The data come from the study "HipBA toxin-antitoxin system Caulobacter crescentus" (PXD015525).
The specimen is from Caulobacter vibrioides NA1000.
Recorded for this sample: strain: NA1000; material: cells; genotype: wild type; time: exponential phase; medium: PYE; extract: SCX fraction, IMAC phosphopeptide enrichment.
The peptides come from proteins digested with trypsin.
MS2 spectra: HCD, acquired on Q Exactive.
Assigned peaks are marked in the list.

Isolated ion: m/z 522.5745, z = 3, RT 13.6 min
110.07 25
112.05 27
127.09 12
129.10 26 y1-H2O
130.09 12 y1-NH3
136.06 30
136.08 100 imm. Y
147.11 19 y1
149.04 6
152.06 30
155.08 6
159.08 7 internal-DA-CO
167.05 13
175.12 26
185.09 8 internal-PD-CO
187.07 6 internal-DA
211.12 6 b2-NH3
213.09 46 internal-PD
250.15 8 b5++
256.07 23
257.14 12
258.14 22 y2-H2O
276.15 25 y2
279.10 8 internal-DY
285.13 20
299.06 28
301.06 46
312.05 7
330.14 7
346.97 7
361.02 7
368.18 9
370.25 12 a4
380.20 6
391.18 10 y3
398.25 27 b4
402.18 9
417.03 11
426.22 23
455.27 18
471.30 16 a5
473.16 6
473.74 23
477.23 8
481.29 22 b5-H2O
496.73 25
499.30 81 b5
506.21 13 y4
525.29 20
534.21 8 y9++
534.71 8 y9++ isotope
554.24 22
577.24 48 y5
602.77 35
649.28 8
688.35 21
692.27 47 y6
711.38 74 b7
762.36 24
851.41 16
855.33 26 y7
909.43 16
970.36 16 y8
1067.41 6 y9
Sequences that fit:
  ARAVTPDYDADDEK 99%
Molecular formula: C65H100N18O27
Theoretical neutral mass: 1564.7005 Da
Intensity explained: 53%
Backbone bonds with an ion: 10 of 13
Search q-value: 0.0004
Protein: TIGR02300 family protein (CCNA_03705, A0A0H3CDT2)
Organism: Caulobacter vibrioides